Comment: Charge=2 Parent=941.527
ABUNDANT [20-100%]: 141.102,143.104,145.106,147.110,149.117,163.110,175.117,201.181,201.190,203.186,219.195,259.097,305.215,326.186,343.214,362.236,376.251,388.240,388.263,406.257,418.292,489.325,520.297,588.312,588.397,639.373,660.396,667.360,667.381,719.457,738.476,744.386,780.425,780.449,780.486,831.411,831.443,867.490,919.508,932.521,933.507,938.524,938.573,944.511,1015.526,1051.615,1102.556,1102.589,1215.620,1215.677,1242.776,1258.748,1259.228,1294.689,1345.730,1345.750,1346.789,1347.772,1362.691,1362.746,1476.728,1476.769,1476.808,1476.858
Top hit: [iTRAQ8plex]-TNFLSALSGVGSTPAR
Confidence: secure
Modifications: an iTRAQ 8-plex tag on the N-terminus
Monoisotopic mass: 1881.0263 Da
Protein match: Pectin acetylesterase (Ahy_A01g003776, A0A445ETU5)
Residues: 380-395
Protein's organism: Arachis hypogaea
Observed mass: 1881.039 Da
Residues the ladder does not order: G9-V10, G11-T13, P14-A15
Explained peaks:
y1	175.117
tag ion	305.215
y3-NH3	326.186
y3	343.214
b1	406.257
b2	520.297
y6	588.312
a3	639.373
b3	667.381
y8	744.386
b4	780.449
y9	831.443
b5	867.490
prec-H2O^2	932.521
b6	938.524
y10	944.511
b7	1051.615
y12	1102.589
y13	1215.677
y14-NH3	1345.730
y14	1362.746
y15	1476.769

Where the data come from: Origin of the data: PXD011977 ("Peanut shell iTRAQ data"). The biological source of the sample is Arachis hypogaea. Enzyme used for proteolysis: trypsin. Source instrument: TripleTOF 5600.